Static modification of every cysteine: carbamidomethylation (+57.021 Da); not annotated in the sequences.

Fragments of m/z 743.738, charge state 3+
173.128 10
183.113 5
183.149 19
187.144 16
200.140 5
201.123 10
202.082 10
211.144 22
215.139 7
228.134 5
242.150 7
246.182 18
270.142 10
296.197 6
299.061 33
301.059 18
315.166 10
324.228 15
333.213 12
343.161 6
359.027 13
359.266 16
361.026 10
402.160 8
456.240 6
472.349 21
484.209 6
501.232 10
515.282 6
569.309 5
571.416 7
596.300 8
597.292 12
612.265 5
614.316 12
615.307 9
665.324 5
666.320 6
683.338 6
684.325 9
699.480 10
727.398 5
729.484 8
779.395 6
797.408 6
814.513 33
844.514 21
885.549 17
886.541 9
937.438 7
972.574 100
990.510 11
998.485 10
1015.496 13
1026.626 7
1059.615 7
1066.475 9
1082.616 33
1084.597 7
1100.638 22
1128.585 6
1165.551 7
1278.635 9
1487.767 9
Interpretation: VGNTELSISN(deam)LQSADQVLLVK, low, 45% or VGNTELSISNLQSADQVLLVK with an M+1 precursor, low, 40% or another sequence or form, very low, 15%
Protein match: T9SS sorting signal type C domain-containing protein (SAMN05444388_1341, A0A1M5WDX0)
Protein positions: 426-446
Protein's organism: Flavobacterium johnsoniae
Peak assignments under the best match: 173.128: internal-LS-CO, 183.113: internal-LS-H2O, 200.140: internal-QV-CO, 201.123: internal-LS, 228.134: internal-QV, 242.150: internal-LQ, 246.182: y(2), 343.161: internal-DQV, 359.266: y(3), 402.160: internal-GNTE, 472.349: y(4), 484.209: b(5)-NH3, 501.232: b(5), 571.416: y(5), 596.300: b(6)-H2O, 597.292: b(6)-NH3, 614.316: b(6), 683.338: b(7)-H2O, 684.325: b(7)-NH3, 699.480: y(6), 797.408: b(8)-NH3, 814.513: y(7), 885.549: y(8), 972.574: y(9), 998.485: b(10)-H2O, 1082.616: y(10)-H2O, 1100.638: y(10)

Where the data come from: Derived from Flavobacterium johnsoniae. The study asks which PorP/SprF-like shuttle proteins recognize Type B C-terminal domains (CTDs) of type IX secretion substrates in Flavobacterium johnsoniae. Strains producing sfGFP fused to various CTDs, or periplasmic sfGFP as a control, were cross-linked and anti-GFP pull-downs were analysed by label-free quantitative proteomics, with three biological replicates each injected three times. Conditions of this sample: strain: CJ1827 (streptomycin-resistant derivative of ATCC 17061); material: cell lysate; medium: Casitone Yeast Extract (CYE); extract: anti-GFP co-immunoprecipitation after DSSO cross-linking. The digesting enzyme was trypsin. Analysis was carried out on Q Exactive Plus. Peaks come from MaxQuant's processed lists, in which most multiply charged fragments are given as 1+.